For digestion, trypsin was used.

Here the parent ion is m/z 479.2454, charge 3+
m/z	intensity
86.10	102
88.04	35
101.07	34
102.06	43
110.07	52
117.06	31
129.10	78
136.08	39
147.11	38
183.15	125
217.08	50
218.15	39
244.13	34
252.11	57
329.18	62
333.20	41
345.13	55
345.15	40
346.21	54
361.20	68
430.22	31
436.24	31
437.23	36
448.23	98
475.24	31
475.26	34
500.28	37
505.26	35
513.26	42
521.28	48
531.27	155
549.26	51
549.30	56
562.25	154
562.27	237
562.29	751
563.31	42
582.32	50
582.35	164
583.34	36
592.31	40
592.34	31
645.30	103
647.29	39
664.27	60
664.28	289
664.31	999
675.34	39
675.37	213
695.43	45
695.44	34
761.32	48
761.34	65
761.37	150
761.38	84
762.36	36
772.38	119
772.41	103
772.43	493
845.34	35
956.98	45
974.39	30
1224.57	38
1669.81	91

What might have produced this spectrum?
RGFSTDPISEQAK
Certainty: very strong, 99%
Lower-ranked matches: none found

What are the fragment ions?
86.10: immonium L/I
88.04: immonium D
101.07: y2-NH3++
102.06: immonium E
129.10: y1-H2O
147.11: y1
217.08: TD internal
218.15: y2
329.18: y3-NH3
333.20: a3
346.21: y3
361.20: b3
430.22: b4-H2O
448.23: b4
475.24: y4
521.28: a5
531.27: b5-H2O
549.26: b5
562.29: y5
645.30: b12++
647.29: b6-NH3
664.31: b6
675.37: y6
761.34: b7
772.43: y7

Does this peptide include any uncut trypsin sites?
Total missed: 1 (after R1).

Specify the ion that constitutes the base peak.
The ion at m/z 664.31 is b6, corresponding to the first 6 residues (RGFSTD), charge 1+.

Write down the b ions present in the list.
b3, b4, b5, b6, b7 and b12.

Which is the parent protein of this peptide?
Uncharacterized protein zpy1.L isoform X1 (zpy1.L, A0A8J0USK1), residues 722 to 734; the same sequence is also encoded elsewhere (other genes: 2).